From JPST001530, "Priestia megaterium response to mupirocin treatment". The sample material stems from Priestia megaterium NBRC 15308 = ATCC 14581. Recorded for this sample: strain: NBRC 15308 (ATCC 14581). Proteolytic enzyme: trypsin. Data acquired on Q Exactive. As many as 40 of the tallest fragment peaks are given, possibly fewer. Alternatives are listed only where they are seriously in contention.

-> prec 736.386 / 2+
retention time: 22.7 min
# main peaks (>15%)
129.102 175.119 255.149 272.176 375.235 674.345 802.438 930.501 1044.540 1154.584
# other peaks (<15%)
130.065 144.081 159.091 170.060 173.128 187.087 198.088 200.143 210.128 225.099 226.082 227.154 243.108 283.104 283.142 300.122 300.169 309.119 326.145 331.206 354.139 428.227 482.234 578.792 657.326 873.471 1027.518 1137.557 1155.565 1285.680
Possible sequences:
1) WLQNGAKPSDTVR (99%)
Elemental formula: C64H102N20O20
Monoisotopic mass: 1470.7579 Da
Share of listed intensity explained: 68%
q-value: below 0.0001
Protein's organism: Priestia megaterium
Order not shown by the fragments: P8-D10, T11-V12
Marked peaks: y1 +R = 175.119; y3 +TV = 375.235; y6 +PSD = 674.345; y7 +K = 802.438; y8 +A = 873.471; y9 +G = 930.501; y10 +N = 1044.540; y12 +LQ = 1285.680; b2 +WL = 300.169; b3 +Q = 428.227; y10-NH3 = 1027.518; y11-H2O = 1154.584; y11-NH3 = 1155.565; a2 = 272.176; internal QN = 243.108; imm. W = 159.091